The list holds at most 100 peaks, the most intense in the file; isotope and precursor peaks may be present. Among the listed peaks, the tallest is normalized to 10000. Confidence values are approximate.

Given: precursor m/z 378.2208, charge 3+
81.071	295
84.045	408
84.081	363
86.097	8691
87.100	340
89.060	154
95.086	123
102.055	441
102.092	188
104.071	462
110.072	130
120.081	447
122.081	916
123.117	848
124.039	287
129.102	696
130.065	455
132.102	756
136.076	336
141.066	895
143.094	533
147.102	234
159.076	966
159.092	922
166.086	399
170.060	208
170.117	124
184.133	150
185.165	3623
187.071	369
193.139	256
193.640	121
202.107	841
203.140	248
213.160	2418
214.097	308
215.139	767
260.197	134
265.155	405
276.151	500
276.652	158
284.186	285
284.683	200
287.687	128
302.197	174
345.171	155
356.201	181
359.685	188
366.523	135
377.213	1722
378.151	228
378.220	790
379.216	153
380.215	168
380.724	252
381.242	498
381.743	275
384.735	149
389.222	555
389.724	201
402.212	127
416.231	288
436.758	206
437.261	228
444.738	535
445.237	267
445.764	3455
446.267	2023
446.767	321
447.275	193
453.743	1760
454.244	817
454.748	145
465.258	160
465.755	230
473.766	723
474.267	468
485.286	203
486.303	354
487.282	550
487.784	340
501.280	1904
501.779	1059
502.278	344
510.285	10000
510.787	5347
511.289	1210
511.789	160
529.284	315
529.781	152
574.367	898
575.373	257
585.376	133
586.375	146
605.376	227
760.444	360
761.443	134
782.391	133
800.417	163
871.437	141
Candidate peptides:
#1 LEERFRVAI [almost certain]
Theoretical neutral mass: 1131.6400 Da
Matched intensity: 55%
Bond coverage: 7 of 8
Observed mass: 1131.641 Da
Explained peaks:
* 510.285 = y(8)++
* 86.097 = immonium L/I
* 510.787 = y(8)++ 13C
* 445.764 = y(7)++
* 446.267 = y(7)++ 13C
* 501.280 = b(8)++
* 511.289 = y(8)++ 13C2
* 501.779 = b(8)++ 13C
* 378.220 = precursor+++
* 215.139 = a(2)+
* 132.102 = y(1)+
* 381.242 = y(6)++
* 120.081 = immonium F
* 102.055 = immonium E
* 84.045 = immonium E-H2O
* 502.278 = b(8)++ 13C2
* 87.100 = immonium L/I 13C
* 446.767 = y(7)++ 13C2
* 416.231 = b(6)++
* 381.743 = y(6)++ 13C
* 203.140 = y(2)+
* 437.261 = y(7)-H2O++ 13C
* 605.376 = y(5)+
* 436.758 = y(7)-H2O++
* 511.789 = y(8)++ 13C3

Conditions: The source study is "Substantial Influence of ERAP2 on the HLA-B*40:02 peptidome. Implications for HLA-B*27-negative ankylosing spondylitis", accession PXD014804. Organism of origin: Homo sapiens. Recorded for this sample: strain: HMy2.C1R transfected with HLA-B*40:02; material: B lymphoblastoid cells; extract: HLA class I-bound peptides (W6/32 immunoaffinity, acid elution). Protease digestion: not performed. Fragmentation was carried out by HCD, with Q Exactive as the instrument.